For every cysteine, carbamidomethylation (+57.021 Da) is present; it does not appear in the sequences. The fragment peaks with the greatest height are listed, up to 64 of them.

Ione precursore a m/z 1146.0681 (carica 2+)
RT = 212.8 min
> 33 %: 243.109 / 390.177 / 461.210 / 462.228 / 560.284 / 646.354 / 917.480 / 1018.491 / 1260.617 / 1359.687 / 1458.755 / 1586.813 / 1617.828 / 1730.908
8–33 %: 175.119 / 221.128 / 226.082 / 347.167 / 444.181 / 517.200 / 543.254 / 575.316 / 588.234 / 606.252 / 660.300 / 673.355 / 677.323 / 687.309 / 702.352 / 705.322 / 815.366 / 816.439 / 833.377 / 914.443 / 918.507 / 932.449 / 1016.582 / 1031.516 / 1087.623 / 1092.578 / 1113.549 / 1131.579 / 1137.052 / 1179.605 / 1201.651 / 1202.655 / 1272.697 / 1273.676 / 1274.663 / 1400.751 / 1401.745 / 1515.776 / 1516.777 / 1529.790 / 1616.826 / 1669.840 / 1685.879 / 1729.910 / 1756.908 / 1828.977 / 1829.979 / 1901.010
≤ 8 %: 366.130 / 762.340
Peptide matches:
1. GFGASDAVGAVVELTTNNQLGDR, probability 99%
Calculated mass: 2290.1190 Da | Matched intensity: 45% | Bonds covered: 12 of 22 | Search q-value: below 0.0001 | Neutral mass: 2290.122 Da
Matched peaks: 175.119 (y1), 347.167 (y3), 702.352 (y6), 1018.491 (y9), 1131.579 (y10), 1260.617 (y11), 1359.687 (y12), 1458.755 (y13), 1529.790 (y14), 1586.813 (y15), 1685.879 (y16), 1756.908 (y17), 606.252 (b7), 705.322 (b8), 762.340 (b9), 833.377 (b10), 932.449 (b11), 1031.516 (b12), 517.200 (b6-H2O), 687.309 (b8-H2O), 815.366 (b10-H2O), 914.443 (b11-H2O), 677.323 (a8), 1137.052 (parent-H2O++), 243.109 (internal-NQ)

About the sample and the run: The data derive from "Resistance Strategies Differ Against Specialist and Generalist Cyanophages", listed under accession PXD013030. Sample details: organism: Synechococcus; treatment: cyanophage infection. Digest: trypsin. Acquired on Q Exactive with HCD.